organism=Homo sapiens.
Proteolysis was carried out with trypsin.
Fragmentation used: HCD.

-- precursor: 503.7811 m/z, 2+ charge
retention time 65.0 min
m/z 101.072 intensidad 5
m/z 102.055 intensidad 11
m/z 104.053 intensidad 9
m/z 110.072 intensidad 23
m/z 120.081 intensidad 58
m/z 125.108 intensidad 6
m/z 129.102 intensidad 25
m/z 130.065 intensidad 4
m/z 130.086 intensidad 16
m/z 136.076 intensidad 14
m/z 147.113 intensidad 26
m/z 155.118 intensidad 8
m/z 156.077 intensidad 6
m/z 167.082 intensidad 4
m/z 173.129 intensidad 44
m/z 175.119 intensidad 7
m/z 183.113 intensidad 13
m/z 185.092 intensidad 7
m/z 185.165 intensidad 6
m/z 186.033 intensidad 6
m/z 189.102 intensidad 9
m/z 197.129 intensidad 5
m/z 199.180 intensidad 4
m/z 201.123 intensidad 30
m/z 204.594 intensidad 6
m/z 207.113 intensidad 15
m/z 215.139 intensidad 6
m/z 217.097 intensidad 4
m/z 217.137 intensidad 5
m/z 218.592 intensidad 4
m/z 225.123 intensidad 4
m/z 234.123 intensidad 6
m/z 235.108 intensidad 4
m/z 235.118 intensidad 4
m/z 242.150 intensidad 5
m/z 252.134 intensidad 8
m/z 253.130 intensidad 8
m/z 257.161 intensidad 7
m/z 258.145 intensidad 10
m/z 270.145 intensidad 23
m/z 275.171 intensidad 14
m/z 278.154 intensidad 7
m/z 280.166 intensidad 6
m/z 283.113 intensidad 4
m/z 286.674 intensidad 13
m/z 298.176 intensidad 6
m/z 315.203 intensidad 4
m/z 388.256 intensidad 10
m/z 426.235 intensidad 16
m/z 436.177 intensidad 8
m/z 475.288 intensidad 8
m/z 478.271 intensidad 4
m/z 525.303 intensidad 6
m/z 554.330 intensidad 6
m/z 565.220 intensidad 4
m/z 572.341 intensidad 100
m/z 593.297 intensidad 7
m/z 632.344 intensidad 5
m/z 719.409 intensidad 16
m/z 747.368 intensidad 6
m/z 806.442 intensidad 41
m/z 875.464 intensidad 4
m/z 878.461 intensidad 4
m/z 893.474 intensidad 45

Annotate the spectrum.
101.072 → immonium Q
120.081 → immonium F
129.102 → y1-H2O
130.086 → y1-NH3
147.113 → y1
167.082 → int PS-H2O
173.129 → a2
183.113 → b2-H2O
185.092 → int PS
201.123 → b2
207.113 → int SF-CO
217.097 → int SF-H2O
235.108 → int SF
242.150 → int LQ
257.161 → y2-H2O
258.145 → y2-NH3
270.145 → b3-H2O
275.171 → y2
280.166 → int PSL-H2O
286.674 → y5^2
298.176 → int PSL
388.256 → y3
426.235 → int PSLQ
475.288 → y4
554.330 → y5-H2O
572.341 → y5
719.409 → y6
806.442 → y7
875.464 → y8-H2O
893.474 → y8

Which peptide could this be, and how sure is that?
LSSFPSLQK, 0.99